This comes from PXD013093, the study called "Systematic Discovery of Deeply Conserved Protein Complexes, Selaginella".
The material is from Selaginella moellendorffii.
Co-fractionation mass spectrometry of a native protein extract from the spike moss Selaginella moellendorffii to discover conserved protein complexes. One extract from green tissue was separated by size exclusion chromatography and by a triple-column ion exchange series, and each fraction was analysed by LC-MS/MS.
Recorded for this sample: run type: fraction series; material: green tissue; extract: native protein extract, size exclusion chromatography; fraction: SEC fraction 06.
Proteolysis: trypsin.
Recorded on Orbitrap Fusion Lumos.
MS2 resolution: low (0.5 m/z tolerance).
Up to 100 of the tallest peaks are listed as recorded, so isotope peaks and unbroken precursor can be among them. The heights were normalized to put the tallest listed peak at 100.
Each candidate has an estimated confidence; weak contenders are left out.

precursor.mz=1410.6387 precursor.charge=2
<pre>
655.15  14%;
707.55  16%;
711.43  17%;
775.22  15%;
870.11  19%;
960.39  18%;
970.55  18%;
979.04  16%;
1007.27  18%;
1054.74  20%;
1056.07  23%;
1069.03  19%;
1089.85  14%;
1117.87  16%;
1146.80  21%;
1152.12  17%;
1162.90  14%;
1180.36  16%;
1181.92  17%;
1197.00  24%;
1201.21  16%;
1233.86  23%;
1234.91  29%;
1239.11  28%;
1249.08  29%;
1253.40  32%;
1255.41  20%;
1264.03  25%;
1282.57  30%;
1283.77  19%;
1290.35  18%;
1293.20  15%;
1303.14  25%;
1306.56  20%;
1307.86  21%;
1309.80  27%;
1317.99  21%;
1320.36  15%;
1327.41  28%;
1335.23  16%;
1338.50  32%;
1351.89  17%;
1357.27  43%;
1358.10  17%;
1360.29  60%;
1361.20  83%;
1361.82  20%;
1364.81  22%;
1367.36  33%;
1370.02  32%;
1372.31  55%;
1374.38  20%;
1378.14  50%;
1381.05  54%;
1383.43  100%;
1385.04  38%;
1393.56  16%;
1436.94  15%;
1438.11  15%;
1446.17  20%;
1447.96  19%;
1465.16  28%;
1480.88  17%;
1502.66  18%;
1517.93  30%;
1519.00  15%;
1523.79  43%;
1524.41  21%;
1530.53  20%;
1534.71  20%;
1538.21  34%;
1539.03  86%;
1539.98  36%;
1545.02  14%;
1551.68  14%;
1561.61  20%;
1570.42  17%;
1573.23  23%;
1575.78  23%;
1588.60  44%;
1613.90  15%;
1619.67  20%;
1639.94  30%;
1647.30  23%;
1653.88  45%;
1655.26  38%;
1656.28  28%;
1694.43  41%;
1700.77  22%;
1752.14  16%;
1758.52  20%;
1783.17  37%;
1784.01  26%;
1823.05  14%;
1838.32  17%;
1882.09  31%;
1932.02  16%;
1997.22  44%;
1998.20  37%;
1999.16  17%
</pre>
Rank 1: LPADADAAVDVEDGTFSWEEDEPTLK - 90%
Mods: none
Elemental formula: C123H182N28O48
Theoretical neutral mass: 2819.2661 Da
Share of listed intensity explained: 17%
Bonds covered: 8 of 25
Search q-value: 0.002
Precursor neutral mass: 2819.263 Da
Order taken from the database: L1-V9, G14-T15, W18-K26
Fragment matches: 707.55 b8-H2O, 1146.80 y9, 1233.86 y10, 1381.05 y11, 1539.03 y13, 1539.98 y13 isotope, 1653.88 y14, 1783.17 y15, 1784.01 y15 isotope, 1882.09 y16, 1997.22 y17, 1998.20 y17 isotope